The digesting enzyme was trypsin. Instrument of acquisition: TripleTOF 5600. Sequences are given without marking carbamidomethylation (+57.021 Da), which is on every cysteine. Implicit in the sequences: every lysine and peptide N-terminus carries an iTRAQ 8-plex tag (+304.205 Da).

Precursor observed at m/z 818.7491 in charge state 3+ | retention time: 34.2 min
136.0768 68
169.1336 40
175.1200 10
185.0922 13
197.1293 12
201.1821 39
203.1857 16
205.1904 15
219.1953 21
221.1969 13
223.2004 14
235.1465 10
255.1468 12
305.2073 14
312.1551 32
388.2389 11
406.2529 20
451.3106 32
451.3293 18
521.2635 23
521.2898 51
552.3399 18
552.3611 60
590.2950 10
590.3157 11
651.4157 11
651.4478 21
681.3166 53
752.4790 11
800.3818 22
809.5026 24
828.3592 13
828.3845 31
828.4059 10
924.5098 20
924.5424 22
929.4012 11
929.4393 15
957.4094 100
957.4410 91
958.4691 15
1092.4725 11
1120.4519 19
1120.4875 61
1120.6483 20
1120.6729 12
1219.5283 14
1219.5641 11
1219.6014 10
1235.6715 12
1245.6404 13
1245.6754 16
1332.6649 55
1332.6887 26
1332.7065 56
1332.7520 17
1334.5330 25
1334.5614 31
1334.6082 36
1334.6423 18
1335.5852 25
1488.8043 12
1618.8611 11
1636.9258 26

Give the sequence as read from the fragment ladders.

For the precursor at m/z 818.7491 in charge state 3+, the neutral mass is 2453.225 Da.

y ladder, starting at 19.018 for water plus a proton, read from the C-terminus:
y1 451.3106: +432.2928 = K(+304.21)
y2 552.3611: +101.0505 = T
y4 752.4790: +200.1179 = a gap that fits L/I + S, or T + V (order open)
y5 809.5026: +57.0236 = G
y6 924.5424: +115.0398 = D
y8 1120.6483: +196.1059 = a gap that fits P + V (order open)
y9 1235.6715: +115.0232 = D
MH+ - last y ion: 1218.56 = unidentified residues

We read the b series from the N-terminus, starting from a proton (1.007):
b1 406.2529: +405.2456 = T with the terminal +304.21
b2 521.2898: +115.0369 = D
b3 681.3166: +160.0268 = C(+57.02)
b4 828.3845: +147.0679 = F
b5 957.4410: +129.0565 = E
b6 1120.4875: +163.0465 = Y
b7 1219.5641: +99.0766 = V
b8 1334.6082: +115.0441 = D

Result: TDCFEYVD(196.1059 Da)DG(200.1179 Da)TK, incomplete where a mass is shown.

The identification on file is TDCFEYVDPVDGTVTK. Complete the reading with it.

PV weighs 196.121, for the gap of 196.1059.
TV weighs 200.116, for the gap of 200.1179.
Peptide mass: 2453.225 Da (calculated).

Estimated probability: 99%
Peak assignments:
mz,ion
136.08,imm. Y
312.16,int VDP
406.25,b1
451.31,y1
521.29,b2
552.36,y2
681.32,b3
752.48,y4
809.50,y5
828.38,b4
924.54,y6
957.44,b5
958.47,y14-H2O^2
1120.49,b6
1120.65,y8
1219.56,b7
1235.67,y9
1334.61,b8